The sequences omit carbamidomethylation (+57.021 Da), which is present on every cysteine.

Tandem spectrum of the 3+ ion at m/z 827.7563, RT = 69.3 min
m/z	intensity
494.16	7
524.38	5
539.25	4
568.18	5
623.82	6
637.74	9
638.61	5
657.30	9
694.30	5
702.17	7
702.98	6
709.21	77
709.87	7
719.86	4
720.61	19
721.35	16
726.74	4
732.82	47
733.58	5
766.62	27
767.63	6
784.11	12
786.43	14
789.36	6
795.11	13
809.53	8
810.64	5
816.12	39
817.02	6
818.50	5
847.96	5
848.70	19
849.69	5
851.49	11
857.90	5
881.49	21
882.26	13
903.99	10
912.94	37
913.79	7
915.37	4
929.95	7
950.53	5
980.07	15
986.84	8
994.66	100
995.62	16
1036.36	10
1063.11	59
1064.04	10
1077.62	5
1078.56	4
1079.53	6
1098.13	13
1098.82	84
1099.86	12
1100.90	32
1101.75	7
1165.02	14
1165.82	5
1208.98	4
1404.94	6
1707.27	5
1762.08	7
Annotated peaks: 494.16 b4+ | 524.38 y4+ | 539.25 b8++ | 637.74 b10++ | 657.30 b5+ | 702.17 b11++ | 709.21 y17+++ | 720.61 y6+ | 732.82 y18+++ | 766.62 b12++ | 784.11 y13++ | 786.43 b6+ | 795.11 y19+++ | 816.12 b13++ | 848.70 y14++ | 851.49 y7+ | 881.49 b14++ | 903.99 y15-H2O++ | 912.94 y15++ | 915.37 b7+ | 929.95 b15++ | 950.53 y8+ | 994.66 y16++ | 1036.36 b17++ | 1063.11 y17++ | 1077.62 b8+ | 1079.53 y9+ | 1098.82 y18++ | 1100.90 b18++ | 1165.02 b19++ | 1404.94 y12+ | 1762.08 b14+
Peptide matches:
1. VWAHYEER(+6)PVEEVMPVLEEK(+6) (confidence 99%)
Molecular formula: C100[13C]12H169N27O34S; Calculated mass: 2480.2449 Da; Mass error: +0.9 ppm

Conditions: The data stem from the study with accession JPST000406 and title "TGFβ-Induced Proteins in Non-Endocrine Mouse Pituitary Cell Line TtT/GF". The sample analysed here came from Mus musculus. Experimental condition: strain: TtT/GF; material: cultured cells; silac mix: vehicle (light) and TGFβ (heavy); fraction: fraction 4. The proteins had been digested by trypsin. The data come from LTQ Orbitrap. Expect fragment mass errors of up to 0.5 m/z.